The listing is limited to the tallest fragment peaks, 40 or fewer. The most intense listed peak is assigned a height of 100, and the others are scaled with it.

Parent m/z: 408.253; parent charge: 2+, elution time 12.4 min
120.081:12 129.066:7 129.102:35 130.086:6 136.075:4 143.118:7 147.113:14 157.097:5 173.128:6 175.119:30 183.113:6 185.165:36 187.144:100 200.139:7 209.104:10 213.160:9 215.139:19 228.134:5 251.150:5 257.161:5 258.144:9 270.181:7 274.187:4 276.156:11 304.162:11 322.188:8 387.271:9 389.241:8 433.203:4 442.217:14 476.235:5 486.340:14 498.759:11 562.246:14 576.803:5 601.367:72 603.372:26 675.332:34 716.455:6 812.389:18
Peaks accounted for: y1 = 175.119, int VI-CO = 185.165, a2 = 187.144, int VI = 213.160, b2 = 215.139, y2-NH3 = 257.161, y2 = 274.187, y3 = 387.271, y4 = 486.340, y5 = 601.367
Best match: TIDVIVR
Conf.: firm, 99%
Formula: C36H66N10O11 | Calculated monoisotopic mass: 814.4913 Da | Matched intensity: 48% | Bonds covered: 5 of 6 | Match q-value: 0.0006
Likely co-fragmented peptide: AGVLAHLEEER (3+, m/z 408.55): b2 = 129.066, b3 = 228.134, y2 = 304.162, y3 = 433.203, y4 = 562.246, y5 = 675.332, y6 = 812.389

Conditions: The sample: strain: H9c2. For digestion, trypsin was used. Fragmentation mode: HCD.